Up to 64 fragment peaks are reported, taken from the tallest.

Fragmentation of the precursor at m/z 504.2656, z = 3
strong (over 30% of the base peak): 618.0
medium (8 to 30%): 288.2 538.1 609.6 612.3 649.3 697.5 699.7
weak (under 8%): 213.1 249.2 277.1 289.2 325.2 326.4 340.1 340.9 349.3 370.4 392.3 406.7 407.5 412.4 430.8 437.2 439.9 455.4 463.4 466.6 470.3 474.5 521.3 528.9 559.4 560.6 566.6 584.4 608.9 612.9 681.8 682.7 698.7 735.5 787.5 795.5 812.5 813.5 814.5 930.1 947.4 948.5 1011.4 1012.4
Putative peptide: IYC(cam)PVHQLPDIR (0.99)
Elemental formula: C68H107N19O18S | Theoretical neutral mass: 1509.7762 Da | Mass error: -0.8 ppm | Cleavages seen: 6 of 11 | Protein: DNA topoisomerase 4 subunit A (parC, Q45066) | Protein positions: 561-572 | Peptide ends: one end was not made by the enzyme
Labelled peaks:
618.0  y10++
288.2  y2+
699.7  y11++
538.1  y9++
609.6  y10-NH3++
612.3  b10++
249.2  a2+
277.1  b2+
437.2  b3+
1011.4  b8+
1012.4  b8+ iso1
439.9  y7++

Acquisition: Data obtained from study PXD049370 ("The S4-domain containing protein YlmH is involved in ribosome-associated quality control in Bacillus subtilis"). The sample was prepared from Bacillus subtilis subsp. subtilis str. 168. The sample: strain: 168; material: cells; medium: LB; extract: anti-FLAG affinity pull-down, in-gel tryptic digest. The proteins underwent trypsin digestion. The mass spectrometer was Q Exactive Plus. Fragments were measured at unit resolution, so match them within 0.5 m/z.